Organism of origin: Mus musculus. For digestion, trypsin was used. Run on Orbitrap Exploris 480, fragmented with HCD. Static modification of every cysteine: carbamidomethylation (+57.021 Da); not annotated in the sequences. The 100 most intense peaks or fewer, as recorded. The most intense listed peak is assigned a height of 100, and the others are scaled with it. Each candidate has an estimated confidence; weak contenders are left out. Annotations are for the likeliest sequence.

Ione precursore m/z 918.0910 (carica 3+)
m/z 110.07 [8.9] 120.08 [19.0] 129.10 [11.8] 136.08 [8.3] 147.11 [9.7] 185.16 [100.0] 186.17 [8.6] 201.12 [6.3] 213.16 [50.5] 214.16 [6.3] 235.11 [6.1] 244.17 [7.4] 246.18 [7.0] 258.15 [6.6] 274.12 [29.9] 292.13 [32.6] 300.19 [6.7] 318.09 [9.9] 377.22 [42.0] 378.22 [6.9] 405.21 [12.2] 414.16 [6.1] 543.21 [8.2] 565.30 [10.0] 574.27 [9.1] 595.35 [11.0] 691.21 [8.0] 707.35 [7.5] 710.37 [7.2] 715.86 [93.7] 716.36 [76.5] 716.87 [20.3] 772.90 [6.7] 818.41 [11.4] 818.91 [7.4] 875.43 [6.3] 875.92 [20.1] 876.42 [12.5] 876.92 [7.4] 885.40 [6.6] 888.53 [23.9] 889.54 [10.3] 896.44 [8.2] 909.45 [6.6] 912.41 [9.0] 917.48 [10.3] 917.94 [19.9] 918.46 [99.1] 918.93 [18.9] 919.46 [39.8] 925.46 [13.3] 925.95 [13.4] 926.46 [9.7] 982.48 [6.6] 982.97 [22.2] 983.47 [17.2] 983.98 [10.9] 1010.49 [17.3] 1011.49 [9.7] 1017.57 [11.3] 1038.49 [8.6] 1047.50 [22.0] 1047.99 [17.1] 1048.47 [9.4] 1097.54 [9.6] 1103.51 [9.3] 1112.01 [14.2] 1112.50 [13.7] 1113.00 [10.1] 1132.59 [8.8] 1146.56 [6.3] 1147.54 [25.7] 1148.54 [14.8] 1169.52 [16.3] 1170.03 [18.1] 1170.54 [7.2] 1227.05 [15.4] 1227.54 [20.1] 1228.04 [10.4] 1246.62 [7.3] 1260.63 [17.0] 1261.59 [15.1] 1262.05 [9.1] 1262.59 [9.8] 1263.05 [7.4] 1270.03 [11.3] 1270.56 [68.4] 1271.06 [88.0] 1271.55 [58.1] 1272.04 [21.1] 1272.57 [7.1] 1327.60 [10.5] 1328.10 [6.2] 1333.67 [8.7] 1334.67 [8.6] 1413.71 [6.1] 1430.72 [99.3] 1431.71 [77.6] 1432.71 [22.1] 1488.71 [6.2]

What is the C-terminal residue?
Lysine (K).

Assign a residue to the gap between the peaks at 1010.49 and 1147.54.
A difference of 137.05 is observed; it matches histidine (H), residue mass 137.06.

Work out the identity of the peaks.
147.11 y1 +K, 246.18 y2 +V, 595.35 y5 +TFT, 710.37 y6 +D, 896.44 y8 +AN[Deamidated], 1010.49 y9 +N, 1147.54 y10 +H, 574.27 y10^2, 1260.63 y11 +I, 818.41 y14^2 +FDI, 875.92 y15^2 +D, 925.46 y16^2 +V, 982.97 y17^2 +D, 1047.50 y18^2 +E, 1112.01 y19^2 +E, 1169.52 y20^2 +D, 1227.05 y21^2 +D, 1270.56 y22^2 +S, 213.16 b2 +VL, 300.19 b3 +S, 129.10 y1-H2O, 1038.49 y18-H2O^2, 1103.51 y19-NH3^2, 1262.05 y22-NH3^2, 185.16 a2, 912.41 parent-NH3^3, 201.12 internal LS, 318.09 internal SDD, 110.07 Imm-H, 120.08 Imm-F, 186.17 a2 iso1, 214.16 b2 iso1, 818.91 y14^2 iso1, 876.42 y15^2 iso1, 876.92 y15^2 iso2, 983.47 y17^2 iso1, 983.98 y17^2 iso2, 1011.49 y9 iso1, 1047.99 y18^2 iso1, 1112.50 y19^2 iso1, 1113.00 y19^2 iso2, 1148.54 y10 iso1, 1170.03 y20^2 iso1, 1227.54 y21^2 iso1, 1228.04 y21^2 iso2, 1271.06 y22^2 iso1, 1271.55 y22^2 iso2

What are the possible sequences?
{"VLSDDEEDVDFDIIHNAN[Deamidated]DTFTVK": 0.95}

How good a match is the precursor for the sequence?
The calculated m/z is 918.0872, so the error is +4.1 ppm.

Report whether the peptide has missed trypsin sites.
None present.

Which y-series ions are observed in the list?
y1, y2, y5, y6, y8, y9, y10, y11, y14, y15, y16, y17, y18, y19, y20, y21 and y22.

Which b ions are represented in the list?
b2 and b3.